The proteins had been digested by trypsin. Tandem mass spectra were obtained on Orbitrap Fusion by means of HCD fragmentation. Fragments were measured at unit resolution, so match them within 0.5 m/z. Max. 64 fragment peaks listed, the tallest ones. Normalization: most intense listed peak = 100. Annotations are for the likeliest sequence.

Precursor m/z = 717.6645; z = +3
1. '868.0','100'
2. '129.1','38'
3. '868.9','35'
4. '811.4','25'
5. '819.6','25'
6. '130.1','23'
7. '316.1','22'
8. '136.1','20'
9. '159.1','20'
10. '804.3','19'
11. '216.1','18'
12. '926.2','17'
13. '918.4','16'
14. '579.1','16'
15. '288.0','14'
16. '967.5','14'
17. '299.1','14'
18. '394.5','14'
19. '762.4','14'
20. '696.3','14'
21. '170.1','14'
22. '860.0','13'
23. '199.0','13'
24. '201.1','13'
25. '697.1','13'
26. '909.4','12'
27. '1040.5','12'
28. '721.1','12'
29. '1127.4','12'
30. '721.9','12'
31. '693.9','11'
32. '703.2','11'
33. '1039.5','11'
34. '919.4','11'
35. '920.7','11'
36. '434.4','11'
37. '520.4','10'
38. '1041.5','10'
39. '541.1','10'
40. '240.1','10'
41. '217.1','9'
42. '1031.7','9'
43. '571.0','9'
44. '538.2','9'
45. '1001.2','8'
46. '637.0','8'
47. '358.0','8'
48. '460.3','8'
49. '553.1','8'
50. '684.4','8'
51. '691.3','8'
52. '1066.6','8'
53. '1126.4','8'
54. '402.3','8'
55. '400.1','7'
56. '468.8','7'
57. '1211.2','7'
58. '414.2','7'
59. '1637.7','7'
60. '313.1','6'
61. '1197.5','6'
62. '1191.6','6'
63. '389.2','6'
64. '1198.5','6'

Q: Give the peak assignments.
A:
434.4,y3 +RMK
696.3,y5 +FD
811.4,y6 +D
926.2,y7 +D
1039.5,y8 +L
520.4,y8(2+)
1126.4,y9 +S
1197.5,y10 +A
1637.7,y14
819.6,y14(2+)
868.0,y15(2+) +P
579.1,y15(3+)
918.4,y16(2+) +T
316.1,b2 +WE
129.1,y1-H2O
288.0,a2
389.2,a3
909.4,y7-NH3 or y16-H2O(2+)
159.1,immonium W

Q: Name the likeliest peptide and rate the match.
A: WETPPQNTASLDDFDRMK, probability 0.99

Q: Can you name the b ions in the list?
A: b2.

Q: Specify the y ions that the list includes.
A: y3, y5, y6, y7, y8, y9, y10, y14, y15 and y16.

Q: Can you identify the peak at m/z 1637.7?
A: Ion y14 is the peak at m/z 1637.7: the last 14 residues (PQNTASLDDFDRMK), charge 1+.